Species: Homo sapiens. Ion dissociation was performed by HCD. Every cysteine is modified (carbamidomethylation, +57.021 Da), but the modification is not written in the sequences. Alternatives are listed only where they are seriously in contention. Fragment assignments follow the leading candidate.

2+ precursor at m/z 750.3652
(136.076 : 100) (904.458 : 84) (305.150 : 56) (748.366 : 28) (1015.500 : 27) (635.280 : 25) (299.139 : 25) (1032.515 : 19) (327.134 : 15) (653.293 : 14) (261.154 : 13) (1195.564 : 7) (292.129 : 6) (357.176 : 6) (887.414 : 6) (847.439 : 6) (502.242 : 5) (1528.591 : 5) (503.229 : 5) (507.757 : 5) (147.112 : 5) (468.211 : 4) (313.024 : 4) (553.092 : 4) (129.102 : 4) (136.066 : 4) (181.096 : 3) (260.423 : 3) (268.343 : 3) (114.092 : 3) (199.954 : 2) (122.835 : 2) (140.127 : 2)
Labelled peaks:
* 147.112 = y1+ +K
* 261.154 = y2+ +N
* 635.280 = y5+ +DQM
* 748.366 = y6+ +L
* 847.439 = y7+ +V
* 904.458 = y8+ +G
* 1032.515 = y9+ +Q
* 1195.564 = y10+ +Y
* 305.150 = b2+ +(ac)-VY
* 468.211 = b3+ +Y
* 653.293 = b5+ +QG
* 129.102 = y1-H2O+
* 502.242 = y4-H2O+
* 503.229 = y4-NH3+
* 1015.500 = y9-NH3+
* 507.757 = y9-H2O++
* 114.092 = a1+
* 292.129 = int. YQ
* 299.139 = int. YY-CO
* 327.134 = int. YY
* 357.176 = int. LDQ
* 136.076 = immonium Y
First choice: (ac)-VYYQGVLDQMNK (confidence 99%)
Monoisotopic mass: 1498.7126 Da; Precursor mass error: +2.2 ppm; Intensity explained: 92%; Bond coverage: 8 of 11; Protein match: Katanin p60 ATPase-containing subunit A1 (KATNA1, O75449); Organism: Homo sapiens; Residues the ladder does not order: V1-Y2, D8-M10